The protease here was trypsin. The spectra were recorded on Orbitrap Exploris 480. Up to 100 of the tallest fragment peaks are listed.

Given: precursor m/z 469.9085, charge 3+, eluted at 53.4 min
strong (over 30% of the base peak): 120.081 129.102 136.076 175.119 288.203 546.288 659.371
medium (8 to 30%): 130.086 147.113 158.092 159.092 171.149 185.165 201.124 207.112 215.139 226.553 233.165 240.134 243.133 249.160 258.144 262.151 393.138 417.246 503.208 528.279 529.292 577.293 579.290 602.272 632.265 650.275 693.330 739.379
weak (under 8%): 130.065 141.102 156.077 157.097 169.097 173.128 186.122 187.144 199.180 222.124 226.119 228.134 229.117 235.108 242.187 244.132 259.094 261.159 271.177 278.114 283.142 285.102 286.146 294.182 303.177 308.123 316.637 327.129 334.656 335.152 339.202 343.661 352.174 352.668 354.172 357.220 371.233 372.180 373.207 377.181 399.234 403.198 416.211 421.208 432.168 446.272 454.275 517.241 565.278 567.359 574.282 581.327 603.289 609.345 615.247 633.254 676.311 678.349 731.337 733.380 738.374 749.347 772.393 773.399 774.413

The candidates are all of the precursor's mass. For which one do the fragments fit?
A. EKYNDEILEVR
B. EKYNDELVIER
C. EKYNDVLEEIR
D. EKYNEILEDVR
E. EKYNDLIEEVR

C fits best.

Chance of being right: 99%
Peak annotations:
- 136.076: Y immonium
- 546.288: y4
- 659.371: y5
- 175.119: y1
- 288.203: y2
- 650.275: b5
- 417.246: y3
- 632.265: b5-18
- 240.134: b2-18
- 215.139: internal LE-28
- 243.133: internal LE
- 528.279: y4-18
- 258.144: b2
- 158.092: y1-17
- 393.138: internal YND
- 731.337: b6-18
- 633.254: b5-17
- 271.177: y2-17
- 517.241: b4-18
- 749.347: b6
- 316.637: b5-18^2+
- 259.094: internal EE
- 278.114: internal YN
- 421.208: b3
- 403.198: b3-18
- 399.234: y3-18
Likely co-fragmented peptide: M(ox)HFAVINFEQR, 3+, precursor 469.90. Ions: b2 285.102, y2 303.177, b3 432.168, b4 503.208, y4 579.290, b5 602.272, y5 693.330